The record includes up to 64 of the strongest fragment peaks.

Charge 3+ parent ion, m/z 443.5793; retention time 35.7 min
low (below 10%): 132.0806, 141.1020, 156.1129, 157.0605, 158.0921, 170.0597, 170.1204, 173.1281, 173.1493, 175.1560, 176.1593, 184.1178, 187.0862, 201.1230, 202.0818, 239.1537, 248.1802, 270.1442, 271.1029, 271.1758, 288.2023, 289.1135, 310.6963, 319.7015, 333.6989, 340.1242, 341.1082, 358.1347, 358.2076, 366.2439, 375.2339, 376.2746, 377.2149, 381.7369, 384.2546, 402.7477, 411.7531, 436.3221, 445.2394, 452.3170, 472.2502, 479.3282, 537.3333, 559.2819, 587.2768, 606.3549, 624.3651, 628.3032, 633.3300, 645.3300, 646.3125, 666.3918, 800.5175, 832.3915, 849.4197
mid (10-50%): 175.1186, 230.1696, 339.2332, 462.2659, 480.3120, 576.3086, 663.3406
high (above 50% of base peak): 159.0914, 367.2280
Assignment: (tmt)-HLWSNSSIR (almost certain)
Modified residues: a TMT 6/10/11-plex tag on the N-terminus
Monoisotopic mass: 1327.7200 Da
Precursor error: -2.9 ppm
Bonds covered: 8 of 8
Protein's organism: Drosophila melanogaster
Neutral mass: 1327.716 Da
Ions assigned:
175.1186: y1
288.2023: y2
375.2339: y3
462.2659: y4
576.3086: y5
663.3406: y6
849.4197: y7
367.2280: b1
184.1178: b1++
480.3120: b2
666.3918: b3
333.6989: b3++
377.2149: b4++
158.0921: y1-NH3
271.1758: y2-NH3
358.2076: y3-NH3
445.2394: y4-NH3
559.2819: y5-NH3
645.3300: y6-H2O
646.3125: y6-NH3
832.3915: y7-NH3
339.2332: a1
452.3170: a2
173.1281: int SI-CO
201.1230: int SI
202.0818: int SN
271.1029: int SNS-H2O
289.1135: int SNS
159.0914: immonium W
230.1696: intact tag

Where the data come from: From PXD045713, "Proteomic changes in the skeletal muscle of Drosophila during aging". The sample analysed here came from Drosophila melanogaster. The sample: run type: fraction series; strain: w1118; material: thorax (skeletal muscle), male; mixed conditions: age 1 week and 8 weeks; fraction: 5. Digestion protease: trypsin. Fragmentation: HCD; instrument: Orbitrap Fusion.